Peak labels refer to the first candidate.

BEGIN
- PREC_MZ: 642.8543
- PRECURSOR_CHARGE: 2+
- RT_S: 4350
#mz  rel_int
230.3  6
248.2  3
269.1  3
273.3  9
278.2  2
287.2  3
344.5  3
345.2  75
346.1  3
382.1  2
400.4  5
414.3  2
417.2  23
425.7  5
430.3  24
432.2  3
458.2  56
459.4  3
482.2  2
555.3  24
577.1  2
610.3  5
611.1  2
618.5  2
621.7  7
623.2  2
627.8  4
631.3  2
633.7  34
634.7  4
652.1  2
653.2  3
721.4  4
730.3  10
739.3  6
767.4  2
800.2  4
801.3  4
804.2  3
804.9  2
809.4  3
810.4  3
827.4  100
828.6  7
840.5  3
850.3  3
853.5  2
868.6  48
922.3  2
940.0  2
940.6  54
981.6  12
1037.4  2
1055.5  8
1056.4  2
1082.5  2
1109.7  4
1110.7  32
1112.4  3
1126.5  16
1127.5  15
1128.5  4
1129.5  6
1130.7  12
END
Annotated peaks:
y3 417.2
y6 730.3
y7 827.4
y8 940.6
b1 345.2
b2 458.2
b3 555.3
b5 739.3
b6 868.6
b7 981.6
b8 1110.7
y2-NH3 287.2
y3-NH3 400.4
y7-H2O 809.4
b5-H2O 721.4
b6-H2O 850.3
a2 430.3
a6 840.5
parent-H2O++ 633.7
b2 M+1 459.4
Call: (tmt)-DLPPSELER - 99%
PTMs: a TMT 6/10/11-plex tag on the N-terminus | Monoisotopic mass: 1283.6924 Da | Intensity explained: 74% | Bond coverage: 7 of 8 | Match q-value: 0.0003 | Source protein: 4-alpha-glucanotransferase (PAPYR_1866, A0ABQ8UTR8) | Order taken from the database: P4-S5

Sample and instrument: Sample source (organism): Paratrimastix pyriformis. Sample conditions: material: cells; tmt channels: differential centrifugation subcellular fractions (LOPIT). Protease used: trypsin. Instrument = Orbitrap Fusion; fragmentation = CID. Expect fragment mass errors of up to 0.5 m/z.